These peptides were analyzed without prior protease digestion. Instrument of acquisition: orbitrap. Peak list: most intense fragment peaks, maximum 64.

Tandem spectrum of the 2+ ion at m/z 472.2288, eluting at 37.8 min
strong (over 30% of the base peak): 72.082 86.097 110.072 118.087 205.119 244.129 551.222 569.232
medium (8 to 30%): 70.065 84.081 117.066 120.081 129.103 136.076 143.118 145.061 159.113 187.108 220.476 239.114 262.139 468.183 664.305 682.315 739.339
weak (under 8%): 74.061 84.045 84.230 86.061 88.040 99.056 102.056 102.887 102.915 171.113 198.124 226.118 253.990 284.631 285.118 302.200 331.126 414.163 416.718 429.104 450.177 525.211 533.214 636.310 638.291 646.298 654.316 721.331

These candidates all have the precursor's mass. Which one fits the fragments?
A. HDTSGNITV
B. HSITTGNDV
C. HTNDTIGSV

C, which is HTNDTIGSV.

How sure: 98%
Peaks accounted for: 72.08 [imm V], 74.06 [imm T], 86.10 [imm L/I], 88.04 [imm D], 110.07 [imm H], 117.07 [int(GS-CO)], 118.09 [y1], 143.12 [int(IG-CO)], 145.06 [int(GS)], 171.11 [int(IG)], 187.11 [y2-H2O], 205.12 [y2], 239.11 [b2], 244.13 [y3-H2O], 262.14 [y3], 285.12 [b5++], 331.13 [int(TND)], 450.18 [b4-H2O], 468.18 [b4], 551.22 [b5-H2O], 569.23 [b5], 664.31 [b6-H2O], 682.32 [b6], 721.33 [b7-H2O], 739.34 [b7]